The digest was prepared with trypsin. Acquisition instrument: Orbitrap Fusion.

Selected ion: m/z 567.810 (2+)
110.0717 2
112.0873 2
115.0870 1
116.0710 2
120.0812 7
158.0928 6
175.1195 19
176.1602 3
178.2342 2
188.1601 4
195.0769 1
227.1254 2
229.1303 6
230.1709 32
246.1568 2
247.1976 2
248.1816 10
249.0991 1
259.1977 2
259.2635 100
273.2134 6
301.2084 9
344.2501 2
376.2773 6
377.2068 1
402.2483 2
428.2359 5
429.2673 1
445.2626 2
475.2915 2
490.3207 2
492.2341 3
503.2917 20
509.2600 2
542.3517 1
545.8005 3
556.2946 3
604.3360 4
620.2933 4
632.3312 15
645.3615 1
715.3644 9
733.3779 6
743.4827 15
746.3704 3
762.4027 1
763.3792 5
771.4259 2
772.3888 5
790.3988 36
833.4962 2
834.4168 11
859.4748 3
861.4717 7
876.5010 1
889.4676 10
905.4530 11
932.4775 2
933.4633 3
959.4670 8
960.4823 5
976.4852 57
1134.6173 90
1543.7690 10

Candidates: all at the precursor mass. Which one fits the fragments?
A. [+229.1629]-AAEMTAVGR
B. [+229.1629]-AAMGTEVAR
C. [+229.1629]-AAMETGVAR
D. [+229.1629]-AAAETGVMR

C fits best. Ion matches (b and y): 8 for A, 9 for B, 11 for C and 4 for D.

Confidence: 0.99
Ion assignments: 175.1195 y1 | 246.1568 y2 | 402.2483 y4 | 763.3792 y7 | 834.4168 y8 | 301.2084 b1 | 503.2917 b3 | 632.3312 b4 | 733.3779 b5 | 790.3988 b6 | 889.4676 b7 | 158.0928 y1-17 | 229.1303 y2-17 | 715.3644 b5-18 | 772.3888 b6-18 | 273.2134 a1 | 344.2501 a2 | 475.2915 a3 | 604.3360 a4 | 762.4027 a6 | 861.4717 a7 | 1134.6173 p | 112.0873 immonium R-17 | 230.1709 whole tag